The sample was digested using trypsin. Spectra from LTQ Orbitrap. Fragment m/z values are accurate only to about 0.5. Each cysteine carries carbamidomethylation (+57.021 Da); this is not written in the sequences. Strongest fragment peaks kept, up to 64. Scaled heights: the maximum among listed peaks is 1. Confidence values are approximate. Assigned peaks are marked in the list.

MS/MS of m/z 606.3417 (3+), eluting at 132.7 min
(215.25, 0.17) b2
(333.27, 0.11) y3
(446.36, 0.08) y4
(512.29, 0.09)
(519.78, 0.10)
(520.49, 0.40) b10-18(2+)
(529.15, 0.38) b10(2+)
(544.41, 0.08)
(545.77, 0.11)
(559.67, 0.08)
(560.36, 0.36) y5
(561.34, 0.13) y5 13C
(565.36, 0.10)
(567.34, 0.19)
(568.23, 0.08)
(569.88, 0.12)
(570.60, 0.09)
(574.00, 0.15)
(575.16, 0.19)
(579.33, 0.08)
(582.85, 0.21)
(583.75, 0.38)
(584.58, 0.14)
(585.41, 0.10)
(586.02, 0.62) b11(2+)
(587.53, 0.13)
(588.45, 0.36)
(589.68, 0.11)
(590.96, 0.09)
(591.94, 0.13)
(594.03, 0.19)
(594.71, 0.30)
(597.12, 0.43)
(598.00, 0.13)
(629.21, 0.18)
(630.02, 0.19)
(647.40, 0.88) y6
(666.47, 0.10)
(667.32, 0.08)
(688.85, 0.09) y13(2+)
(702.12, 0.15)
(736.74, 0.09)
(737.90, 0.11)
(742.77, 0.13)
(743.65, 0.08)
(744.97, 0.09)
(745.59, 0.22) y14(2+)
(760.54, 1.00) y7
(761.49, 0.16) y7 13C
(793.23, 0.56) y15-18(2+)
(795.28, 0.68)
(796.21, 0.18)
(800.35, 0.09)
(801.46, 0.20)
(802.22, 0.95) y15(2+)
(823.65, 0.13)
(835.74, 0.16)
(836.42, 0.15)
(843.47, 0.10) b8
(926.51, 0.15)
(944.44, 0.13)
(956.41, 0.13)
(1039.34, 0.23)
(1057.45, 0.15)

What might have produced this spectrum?
TIILAAMETILSNLDAK
Certainty: 0.99

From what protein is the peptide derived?
U3 small nucleolar RNA-associated protein 10 (UTP10, P42945), residues 273 to 289.

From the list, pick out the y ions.
y3, y4, y5, y6, y7, y13, y14 and y15.

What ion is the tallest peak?
The peak at m/z 760.54 is the ion y7, which here means the last 7 residues (LSNLDAK), charge 1+.